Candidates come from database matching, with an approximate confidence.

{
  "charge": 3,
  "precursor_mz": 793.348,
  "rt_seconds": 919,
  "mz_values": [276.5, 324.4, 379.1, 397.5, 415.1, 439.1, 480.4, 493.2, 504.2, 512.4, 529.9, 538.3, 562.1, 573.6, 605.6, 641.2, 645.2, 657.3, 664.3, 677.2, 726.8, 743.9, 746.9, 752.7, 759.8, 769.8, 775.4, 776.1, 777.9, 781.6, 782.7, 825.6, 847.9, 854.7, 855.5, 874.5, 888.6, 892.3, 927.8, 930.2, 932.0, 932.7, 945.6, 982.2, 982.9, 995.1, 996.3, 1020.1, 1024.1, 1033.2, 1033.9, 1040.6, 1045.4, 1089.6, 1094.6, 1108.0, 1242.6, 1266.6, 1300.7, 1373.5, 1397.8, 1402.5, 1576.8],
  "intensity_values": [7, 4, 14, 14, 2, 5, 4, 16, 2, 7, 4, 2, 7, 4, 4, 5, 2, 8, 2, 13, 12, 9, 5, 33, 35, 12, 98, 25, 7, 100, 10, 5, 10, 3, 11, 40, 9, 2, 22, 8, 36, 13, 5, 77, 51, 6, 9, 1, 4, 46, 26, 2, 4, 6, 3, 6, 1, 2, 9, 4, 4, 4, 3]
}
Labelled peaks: b4 415.1 | y9²⁺ 529.9 | y11²⁺ 645.2 | y19³⁺ 726.8 | y13²⁺ 759.8 | y15²⁺ 874.5 | y7 888.6 | y16²⁺ 932.0 | y8 945.6 | y17²⁺ 982.2 | y18-H2O²⁺ 1024.1 | y18²⁺ 1033.2 | y9-H2O 1040.6 | y19²⁺ 1089.6 | y12 1402.5
Candidates, best first:
1. EALTTDDDDNDDLGTHFNIEK: 99%
Elemental formula: C98H148N26O43 | Share of listed intensity explained: 31% | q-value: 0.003 | Neutral mass: 2377.022 Da | Stretches of unproven order: E1-A2, T15-K21

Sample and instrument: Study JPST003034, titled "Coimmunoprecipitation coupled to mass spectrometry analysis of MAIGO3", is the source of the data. The sample derives from Arabidopsis thaliana. Coimmunoprecipitation of GFP-MAIGO3 from Arabidopsis, followed by LC-MS/MS on an LTQ Orbitrap. Digestion enzyme: trypsin. Peptides were fragmented with CID and the spectra were recorded on LTQ Orbitrap. The fragment scans are low resolution (about ±0.5 m/z).